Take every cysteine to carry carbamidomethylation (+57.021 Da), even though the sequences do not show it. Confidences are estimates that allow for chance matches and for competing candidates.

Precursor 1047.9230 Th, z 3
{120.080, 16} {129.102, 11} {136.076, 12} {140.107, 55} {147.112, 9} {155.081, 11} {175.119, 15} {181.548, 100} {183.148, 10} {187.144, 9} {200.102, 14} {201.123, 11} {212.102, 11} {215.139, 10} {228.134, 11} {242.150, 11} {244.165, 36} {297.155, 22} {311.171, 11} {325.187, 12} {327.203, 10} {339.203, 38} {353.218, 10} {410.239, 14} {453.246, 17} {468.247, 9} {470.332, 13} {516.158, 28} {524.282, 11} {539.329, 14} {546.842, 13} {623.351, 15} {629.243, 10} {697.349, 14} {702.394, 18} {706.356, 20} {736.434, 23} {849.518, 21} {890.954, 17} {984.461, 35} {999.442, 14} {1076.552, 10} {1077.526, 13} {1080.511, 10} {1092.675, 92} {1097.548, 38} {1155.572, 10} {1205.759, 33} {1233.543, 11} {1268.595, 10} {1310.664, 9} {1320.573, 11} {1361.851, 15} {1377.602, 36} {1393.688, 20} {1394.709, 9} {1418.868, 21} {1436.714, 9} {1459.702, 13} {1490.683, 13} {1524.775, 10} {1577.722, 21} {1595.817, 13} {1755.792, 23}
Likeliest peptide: (+27.99)-NDEELNKLLGGVTIAQGGVLPNIQAVLLPK (less likely)
Observed mass: 3140.747 Da
Peak annotations: 1092.675 = y10 | 1097.548 = b9 | 244.165 = y2 | 984.461 = b8 | 1205.759 = y11 | 516.158 = b4 | 1418.868 = y14 | 1393.688 = b13-H2O | 706.356 = b13^2+ | 890.954 = b17^2+ | 453.246 = int(PNIQ) | 623.351 = int(PNIQAV) | 1361.851 = y13 | 697.349 = b13-H2O^2+ | 470.332 = y4 | 1595.817 = b15 | 546.842 = y10^2+ | 325.187 = int(LPN) | 524.282 = int(PNIQA) | 129.102 = y1-H2O | 228.134 = int(LGG) | 629.243 = b5 | 327.203 = int(LGGV) | 1080.511 = b9-NH3 | 1524.775 = b14 | 1310.664 = b12 | 147.112 = y1

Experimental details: Species in the dataset: Escherichia coli and Homo sapiens. Live, formaldehyde-fixed or fixed+permeabilized A549 cells labeled with 1 mM NHS ester for 30 min, Tris-quenched, formaldehyde reversed by boiling, SP3 cleanup, trypsin digest, C18 ZipTip; nanoLC C18 50 cm, Orbitrap Eclipse DDA stepped HCD. Sample conditions: strain: A549; material: cells; treatment: 4% formaldehyde fixation; dose: 1 mM labeling reagent; time: 30 min labeling; medium: Ham's F-12K with 10% FBS. Cleavage enzyme: trypsin. Data were collected with HCD fragmentation on Orbitrap Eclipse.